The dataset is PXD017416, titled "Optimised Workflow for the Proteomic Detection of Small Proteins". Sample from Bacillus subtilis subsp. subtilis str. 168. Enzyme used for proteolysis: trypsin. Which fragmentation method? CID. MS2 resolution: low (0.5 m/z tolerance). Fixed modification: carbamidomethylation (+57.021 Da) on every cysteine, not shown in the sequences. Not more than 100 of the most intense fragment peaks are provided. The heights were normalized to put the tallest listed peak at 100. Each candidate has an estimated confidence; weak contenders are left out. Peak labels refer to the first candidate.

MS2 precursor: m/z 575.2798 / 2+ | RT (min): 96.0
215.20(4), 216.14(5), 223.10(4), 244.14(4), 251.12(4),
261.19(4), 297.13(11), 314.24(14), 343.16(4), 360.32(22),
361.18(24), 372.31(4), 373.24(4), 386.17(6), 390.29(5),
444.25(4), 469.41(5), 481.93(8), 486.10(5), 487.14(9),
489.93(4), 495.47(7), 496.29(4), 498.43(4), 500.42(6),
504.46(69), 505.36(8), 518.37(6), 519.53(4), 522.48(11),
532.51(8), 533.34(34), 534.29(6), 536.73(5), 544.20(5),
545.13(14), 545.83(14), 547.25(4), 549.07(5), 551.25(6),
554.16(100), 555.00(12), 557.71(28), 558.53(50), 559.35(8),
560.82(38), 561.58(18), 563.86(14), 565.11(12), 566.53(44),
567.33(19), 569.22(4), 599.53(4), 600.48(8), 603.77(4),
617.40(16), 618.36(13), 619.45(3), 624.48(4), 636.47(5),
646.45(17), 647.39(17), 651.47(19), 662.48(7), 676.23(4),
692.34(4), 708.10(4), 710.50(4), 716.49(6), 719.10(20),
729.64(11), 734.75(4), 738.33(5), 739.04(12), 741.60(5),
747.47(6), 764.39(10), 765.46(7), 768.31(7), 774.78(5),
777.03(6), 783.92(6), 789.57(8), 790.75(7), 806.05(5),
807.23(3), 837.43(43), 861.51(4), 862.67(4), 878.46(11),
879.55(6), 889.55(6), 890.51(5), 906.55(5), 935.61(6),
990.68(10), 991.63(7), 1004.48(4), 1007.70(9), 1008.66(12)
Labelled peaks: 261.19: y2 +NK, 390.29: y3 +E, 504.46: y4 +N, 617.40: y5 +I, 764.39: y6 +F, 878.46: y7 +N, 1007.70: y8 +E, 386.17: b3 +[Carbamyl]-VEN, 533.34: b4 +F, 646.45: b5 +I, 889.55: b7 +NE, 372.31: y3-H2O, 373.24: y3-NH3, 600.48: y5-NH3, 747.47: y6-NH3, 566.53: parent-H2O(2+), 505.36: y4 iso1, 534.29: b4 iso1, 879.55: y7 iso1
Sequences that fit:
1. [Carbamyl]-VENFINENK | good
Calculated mass: 1148.5462 Da; Precursor error: -1.0 ppm; Explained intensity: 25%; Measured neutral mass: 1148.545 Da; Residues the ladder does not order: N8-K9